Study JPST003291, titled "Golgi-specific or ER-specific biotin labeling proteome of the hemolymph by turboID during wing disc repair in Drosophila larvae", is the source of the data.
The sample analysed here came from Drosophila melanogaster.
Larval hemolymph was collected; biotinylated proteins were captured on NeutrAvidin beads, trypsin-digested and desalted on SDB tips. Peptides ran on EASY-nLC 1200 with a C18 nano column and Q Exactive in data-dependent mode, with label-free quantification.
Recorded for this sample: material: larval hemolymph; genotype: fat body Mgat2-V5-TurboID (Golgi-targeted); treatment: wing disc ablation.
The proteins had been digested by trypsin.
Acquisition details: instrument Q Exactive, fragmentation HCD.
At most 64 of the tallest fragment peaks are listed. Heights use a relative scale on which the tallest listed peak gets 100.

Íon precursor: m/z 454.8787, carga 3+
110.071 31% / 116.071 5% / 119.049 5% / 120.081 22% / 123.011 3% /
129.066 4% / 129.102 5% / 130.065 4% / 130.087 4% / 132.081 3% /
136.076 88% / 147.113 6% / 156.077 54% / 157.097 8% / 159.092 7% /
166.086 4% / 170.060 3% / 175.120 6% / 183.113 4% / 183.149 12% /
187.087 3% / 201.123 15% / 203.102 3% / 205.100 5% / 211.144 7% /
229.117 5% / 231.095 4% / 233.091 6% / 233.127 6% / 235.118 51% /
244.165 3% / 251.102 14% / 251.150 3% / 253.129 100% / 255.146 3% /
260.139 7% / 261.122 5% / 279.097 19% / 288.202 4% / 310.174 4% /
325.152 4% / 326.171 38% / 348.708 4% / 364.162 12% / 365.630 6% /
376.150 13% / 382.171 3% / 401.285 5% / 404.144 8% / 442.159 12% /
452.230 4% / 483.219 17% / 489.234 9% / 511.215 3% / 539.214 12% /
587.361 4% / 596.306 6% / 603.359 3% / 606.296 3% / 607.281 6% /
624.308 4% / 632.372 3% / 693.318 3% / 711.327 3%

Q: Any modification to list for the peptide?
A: No, there is none to report.

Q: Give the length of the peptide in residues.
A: The peptide is 11 residues long.

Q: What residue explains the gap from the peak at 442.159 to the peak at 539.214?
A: The gap is 97.055, which matches proline (P), residue mass 97.053.

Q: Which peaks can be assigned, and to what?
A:
253.129 → y_2
136.076 → Imm-Y
156.077 → y_1
235.118 → y_2-H2O
326.171 → int. PLD
110.071 → Imm-H
279.097 → b_2
483.219 → y_4
201.123 → int. LD-CO
251.102 → a_2
376.150 → int. DYP
364.162 → y_3-H2O
183.149 → int. PL-CO
442.159 → b_3
539.214 → b_4
489.234 → int. DYPL
211.144 → int. PL
233.127 → int. YP-CO
596.306 → y_5
261.122 → int. YP
229.117 → int. LD
231.095 → int. TE
452.230 → y_8-H2O++
382.171 → y_3
693.318 → y_6-H2O
203.102 → int. TE-CO
511.215 → a_4
711.327 → y_6

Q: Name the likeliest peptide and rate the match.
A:
  YDYPLDLTEPH (99%)

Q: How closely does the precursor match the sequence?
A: With a calculated m/z of 454.8786, the error comes to +0.2 ppm.

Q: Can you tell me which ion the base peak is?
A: The ion at m/z 253.129 is y_2, corresponding to the last 2 residues (PH), charge 1+.

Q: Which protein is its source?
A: Larval serum protein 1 alpha chain (Lsp1alpha, P11995), residues 686 to 696.

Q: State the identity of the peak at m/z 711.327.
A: m/z 711.327 corresponds to y_6, i.e. the last 6 residues (DLTEPH), charge 1+.